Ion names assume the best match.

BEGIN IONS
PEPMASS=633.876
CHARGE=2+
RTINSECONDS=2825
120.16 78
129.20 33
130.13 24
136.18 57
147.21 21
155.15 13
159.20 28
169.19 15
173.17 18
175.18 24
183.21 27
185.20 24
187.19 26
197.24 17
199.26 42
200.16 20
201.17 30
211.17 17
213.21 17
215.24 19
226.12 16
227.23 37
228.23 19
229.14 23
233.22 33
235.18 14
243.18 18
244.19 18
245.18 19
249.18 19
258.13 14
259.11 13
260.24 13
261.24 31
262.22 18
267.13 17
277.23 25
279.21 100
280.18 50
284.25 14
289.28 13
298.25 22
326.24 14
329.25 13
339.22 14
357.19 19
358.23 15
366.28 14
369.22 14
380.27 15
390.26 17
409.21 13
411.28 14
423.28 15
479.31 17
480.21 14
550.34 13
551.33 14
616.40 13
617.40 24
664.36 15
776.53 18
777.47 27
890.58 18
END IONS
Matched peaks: 279.21 = y2 | 136.18 = Y immonium | 199.26 = a2 | 227.23 = b2 | 261.24 = y2-18 | 298.25 = b3 | 776.53 = b7 | 411.28 = b4
Candidate: LIALVHEIVPY (confidence 98%)
Molecular formula: C62H99N13O15; Cleavages seen: 5 of 10; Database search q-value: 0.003; Protein match: 26S proteasome non-ATPase regulatory subunit 2 (409475, A0A7M7RCJ6); Location: 165-175; Measured neutral mass: 1265.737 Da; Specificity: one end was not made by the enzyme

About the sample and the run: Taxon: Apis mellifera. Sample details: material: hemocytes; extract: cell-surface tryptic shaving peptides. Enzymatic digestion was performed using trypsin. Peptides were fragmented with HCD and the spectra were recorded on Orbitrap Exploris 240. Expect fragment mass errors of up to 0.5 m/z.